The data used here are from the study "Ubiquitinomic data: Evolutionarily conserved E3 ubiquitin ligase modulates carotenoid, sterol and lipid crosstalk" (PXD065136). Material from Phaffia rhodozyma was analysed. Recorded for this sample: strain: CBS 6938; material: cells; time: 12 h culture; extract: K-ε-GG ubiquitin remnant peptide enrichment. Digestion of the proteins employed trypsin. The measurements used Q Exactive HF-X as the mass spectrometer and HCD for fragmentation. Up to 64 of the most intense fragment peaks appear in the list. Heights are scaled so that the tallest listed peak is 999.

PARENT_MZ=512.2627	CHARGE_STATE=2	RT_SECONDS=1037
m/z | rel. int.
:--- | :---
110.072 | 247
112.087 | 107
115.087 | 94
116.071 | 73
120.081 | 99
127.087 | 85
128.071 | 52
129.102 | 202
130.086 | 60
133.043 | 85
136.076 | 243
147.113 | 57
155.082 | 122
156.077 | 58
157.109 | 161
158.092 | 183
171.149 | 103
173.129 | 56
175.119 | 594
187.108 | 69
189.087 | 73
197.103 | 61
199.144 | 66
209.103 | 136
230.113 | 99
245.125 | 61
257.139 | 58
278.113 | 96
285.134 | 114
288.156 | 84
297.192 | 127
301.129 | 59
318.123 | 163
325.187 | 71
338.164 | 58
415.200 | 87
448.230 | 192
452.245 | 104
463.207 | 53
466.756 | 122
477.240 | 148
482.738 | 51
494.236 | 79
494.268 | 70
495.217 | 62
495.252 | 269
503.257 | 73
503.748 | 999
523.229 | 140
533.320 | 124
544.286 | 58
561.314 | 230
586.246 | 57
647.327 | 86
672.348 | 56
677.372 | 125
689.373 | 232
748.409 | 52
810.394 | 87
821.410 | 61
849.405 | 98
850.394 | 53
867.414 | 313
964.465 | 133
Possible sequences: {"RGYAIQC(cam)R": "99%"}
Mods: carbamidomethylation on C7
Formula: C42H70N16O12S
Calculated monoisotopic mass: 1022.5080 Da
Error: +2.8 ppm
Protein match: Pyruvate carboxylase (A0A0F7SPN6)
Measured neutral mass: 1022.511 Da
Ions assigned: immonium R-NH3 at 112.087; immonium C(cam) at 133.043; immonium Y at 136.076; y(1)-H2O at 157.109; y(1)-NH3 at 158.092; y(1) at 175.119; b(2)-NH3 at 197.103; y(2)-NH3 at 318.123; b(4) at 448.230; y(3) at 463.207; prec-H2O++ at 503.257; prec-NH3++ at 503.748; a(5) at 533.320; b(5)-NH3 at 544.286; b(5) at 561.314; y(5) at 647.327; b(6)-NH3 at 672.348; b(6) at 689.373; y(6) at 810.394; a(7) at 821.410; b(7) at 849.405; y(7)-NH3 at 850.394; y(7) at 867.414